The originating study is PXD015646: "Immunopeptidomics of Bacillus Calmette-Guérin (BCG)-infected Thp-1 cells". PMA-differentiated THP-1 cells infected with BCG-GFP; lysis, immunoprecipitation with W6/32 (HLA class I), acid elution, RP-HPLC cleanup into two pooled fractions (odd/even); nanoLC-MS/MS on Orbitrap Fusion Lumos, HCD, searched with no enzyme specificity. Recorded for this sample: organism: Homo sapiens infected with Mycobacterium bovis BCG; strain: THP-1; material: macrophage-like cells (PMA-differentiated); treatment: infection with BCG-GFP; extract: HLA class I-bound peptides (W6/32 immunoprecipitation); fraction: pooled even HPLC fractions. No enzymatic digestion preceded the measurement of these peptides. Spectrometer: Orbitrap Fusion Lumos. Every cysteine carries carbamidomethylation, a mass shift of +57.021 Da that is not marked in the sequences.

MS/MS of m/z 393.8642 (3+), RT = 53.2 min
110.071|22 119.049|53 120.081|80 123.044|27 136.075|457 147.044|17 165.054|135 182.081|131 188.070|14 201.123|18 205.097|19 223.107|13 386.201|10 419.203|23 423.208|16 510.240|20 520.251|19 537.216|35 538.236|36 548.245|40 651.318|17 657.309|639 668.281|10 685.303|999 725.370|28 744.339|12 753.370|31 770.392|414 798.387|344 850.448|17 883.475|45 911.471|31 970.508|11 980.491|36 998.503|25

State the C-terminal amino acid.
Tyrosine, symbol Y.

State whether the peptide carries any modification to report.
No, none to report.

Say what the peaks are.
* 182.08 = y1 +Y
* 419.20 = b3 +FDR
* 548.25 = b4 +E
* 685.30 = b5 +H
* 798.39 = b6 +L
* 911.47 = b7 +L
* 998.50 = b8 +S
* 668.28 = b5-NH3
* 980.49 = b8-H2O
* 520.25 = a4
* 657.31 = a5
* 770.39 = a6
* 883.48 = a7
* 970.51 = a8
* 201.12 = LS internal
* 423.21 = REH internal
* 538.24 = DREH internal
* 110.07 = H immonium
* 120.08 = F immonium
* 136.08 = Y immonium

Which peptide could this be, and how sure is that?
FDREHLLSY
How sure: 99%
Alternative assignments: none

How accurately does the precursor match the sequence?
We calculate m/z 393.8646, so the error is -1.1 ppm.

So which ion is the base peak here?
The signal at m/z 685.303 corresponds to b5, namely the first 5 residues (FDREH), charge 1+.

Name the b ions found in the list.
b3, b4, b5, b6, b7 and b8.